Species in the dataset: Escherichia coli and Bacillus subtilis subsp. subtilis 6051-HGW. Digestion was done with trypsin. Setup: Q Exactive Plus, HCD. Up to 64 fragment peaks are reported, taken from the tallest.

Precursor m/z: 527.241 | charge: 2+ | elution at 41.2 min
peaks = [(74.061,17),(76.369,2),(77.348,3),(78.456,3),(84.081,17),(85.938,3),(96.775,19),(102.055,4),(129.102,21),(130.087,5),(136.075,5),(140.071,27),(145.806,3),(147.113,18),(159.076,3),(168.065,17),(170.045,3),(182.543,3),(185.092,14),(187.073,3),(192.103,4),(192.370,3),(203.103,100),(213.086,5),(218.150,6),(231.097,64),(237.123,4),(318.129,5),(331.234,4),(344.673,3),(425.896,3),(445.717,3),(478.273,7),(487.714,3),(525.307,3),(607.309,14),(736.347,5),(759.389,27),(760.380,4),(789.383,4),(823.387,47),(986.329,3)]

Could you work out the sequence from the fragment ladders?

Neutral mass 1052.467 Da (precursor m/z 527.241, 2+).

y series from the C-terminal end, starting value H2O + H+ (19.018):
y1 147.113: +128.095 = K
y2 218.150: +71.037 = A
y3 331.234: +113.084 = L/I
y4 478.273: +147.039 = M(+15.99)
y5 607.309: +129.036 = E
y6 736.347: +129.038 = E
y7 823.387: +87.040 = S
Subtracting the last y ion from MH+: 230.09 = a gap that could be E + T

Series: b; read from: N-terminus; start: a proton (1.007):
b2 231.097: +230.090 = a gap that could be E + T, or M + V
b3 318.129: +87.032 = S

Sequence with mass gaps: {230.090}SEEM(+15.99)LAK. L is written for L/I.

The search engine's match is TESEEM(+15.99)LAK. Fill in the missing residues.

TE weighs 230.090, for the gap of 230.090.
Total: 1052.470 Da calculated, 1052.467 Da from the precursor.

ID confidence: 0.99
Peaks accounted for: 74.061 (a1); 84.081 (imm. K-NH3); 102.055 (imm. E); 129.102 (y1-H2O); 130.087 (y1-NH3); 147.113 (y1); 203.103 (a2); 213.086 (b2-H2O); 218.150 (y2); 231.097 (b2); 318.129 (b3); 331.234 (y3); 478.273 (y4); 607.309 (y5); 736.347 (y6); 759.389 (y7-CH4SO); 823.387 (y7)